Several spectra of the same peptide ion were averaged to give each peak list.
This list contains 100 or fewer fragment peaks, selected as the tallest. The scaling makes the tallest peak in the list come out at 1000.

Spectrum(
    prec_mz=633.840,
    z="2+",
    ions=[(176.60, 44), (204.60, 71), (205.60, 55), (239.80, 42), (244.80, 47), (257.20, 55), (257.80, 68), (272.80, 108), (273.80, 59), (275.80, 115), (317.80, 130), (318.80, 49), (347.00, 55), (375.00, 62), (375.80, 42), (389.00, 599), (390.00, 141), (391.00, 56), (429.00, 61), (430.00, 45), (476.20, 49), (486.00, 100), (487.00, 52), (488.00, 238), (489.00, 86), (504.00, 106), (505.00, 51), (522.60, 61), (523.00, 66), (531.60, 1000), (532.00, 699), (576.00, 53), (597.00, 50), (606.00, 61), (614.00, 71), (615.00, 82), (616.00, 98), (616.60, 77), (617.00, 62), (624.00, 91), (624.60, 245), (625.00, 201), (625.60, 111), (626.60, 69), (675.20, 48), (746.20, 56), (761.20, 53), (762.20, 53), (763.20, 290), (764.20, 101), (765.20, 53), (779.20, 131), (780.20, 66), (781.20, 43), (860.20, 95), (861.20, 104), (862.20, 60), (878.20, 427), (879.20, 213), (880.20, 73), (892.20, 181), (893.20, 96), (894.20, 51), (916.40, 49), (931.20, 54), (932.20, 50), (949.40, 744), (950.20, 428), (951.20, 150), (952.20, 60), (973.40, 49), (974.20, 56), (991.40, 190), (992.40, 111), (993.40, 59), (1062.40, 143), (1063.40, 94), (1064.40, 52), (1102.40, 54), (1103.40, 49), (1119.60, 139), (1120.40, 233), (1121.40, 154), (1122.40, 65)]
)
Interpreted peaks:
mz,ion
275.80,y2 +EK
389.00,y3 +L
488.00,y4 +V
763.20,y6 +QF
892.20,y7 +E
949.40,y8 +G
1062.40,y9 +L
531.60,y9^2
317.80,b3 +GFL
375.00,b4 +G
504.00,b5 +E
779.20,b7 +QF
878.20,b8 +V
991.40,b9 +L
1120.40,b10 +E
746.20,y6-NH3
931.20,y8-H2O
486.00,b5-H2O
614.00,b6-H2O
615.00,b6-NH3
761.20,b7-H2O
860.20,b8-H2O
861.20,b8-NH3
973.40,b9-H2O
974.20,b9-NH3
1102.40,b10-H2O
347.00,a4
624.60,precursor-H2O^2
390.00,y3 iso1
489.00,y4 iso1
764.20,y6 iso1
780.20,b7 iso1
862.20,b8-NH3 iso1
879.20,b8 iso1
893.20,y7 iso1
992.40,b9 iso1
1063.40,y9 iso1
1121.40,b10 iso1
Call: GFLGEQFVLEK, probability 99%
Modifications: none
Monoisotopic mass: 1265.6656 Da

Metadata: The biological material was derived from Danio rerio. Method used for fragmentation: CID. Fragment masses are of low resolution, good to about 0.5 m/z.